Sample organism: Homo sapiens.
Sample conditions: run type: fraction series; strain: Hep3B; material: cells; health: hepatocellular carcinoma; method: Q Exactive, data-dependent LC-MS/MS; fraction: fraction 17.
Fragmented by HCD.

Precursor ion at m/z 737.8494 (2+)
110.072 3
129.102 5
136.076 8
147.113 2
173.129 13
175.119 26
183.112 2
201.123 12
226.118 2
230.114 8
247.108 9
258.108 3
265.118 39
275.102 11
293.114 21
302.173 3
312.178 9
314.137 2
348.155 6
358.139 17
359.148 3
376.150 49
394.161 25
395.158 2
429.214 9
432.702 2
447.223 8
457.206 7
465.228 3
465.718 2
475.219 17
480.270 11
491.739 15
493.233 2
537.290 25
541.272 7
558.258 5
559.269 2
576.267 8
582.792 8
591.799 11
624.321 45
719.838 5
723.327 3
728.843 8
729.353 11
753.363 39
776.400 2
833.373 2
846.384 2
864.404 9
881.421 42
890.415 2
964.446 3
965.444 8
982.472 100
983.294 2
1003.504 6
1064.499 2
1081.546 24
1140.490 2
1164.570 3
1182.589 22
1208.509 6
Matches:
- EYTVTQESGPAHR (very strong)
Modifications: none; Protein: RISC-loading complex subunit TARBP2 (TARBP2, Q15633); Protein positions: 177-189; Neutral mass: 1473.684 Da; Order taken from the database: E1-Y2, P10-A11
Fragment ions: y1 +R = 175.12 | y2 +H = 312.18 | y4 +PA = 480.27 | y5 +G = 537.29 | y6 +S = 624.32 | y7 +E = 753.36 | y8 +Q = 881.42 | y9 +T = 982.47 | y9^2 = 491.74 | y10 +V = 1081.55 | y10^2 = 541.27 | y11 +T = 1182.59 | y11^2 = 591.80 | b2 +EY = 293.11 | b3 +T = 394.16 | b4 +V = 493.23 | y8-NH3 = 864.40 | y8-NH3^2 = 432.70 | y9-NH3 = 965.44 | y11-H2O = 1164.57 | y11-H2O^2 = 582.79 | b2-H2O = 275.10 | b3-H2O = 376.15 | b4-H2O = 475.22 | b5-H2O = 576.27 | b7-H2O = 833.37 | a2 = 265.12 | precursor-H2O^2 = 728.84 | internal TV-CO = 173.13 | internal TV-H2O = 183.11 | internal TV = 201.12 | internal GPA = 226.12 | internal TQ = 230.11 | internal QE = 258.11 | internal TVT = 302.17 | imm H = 110.07 | imm Y = 136.08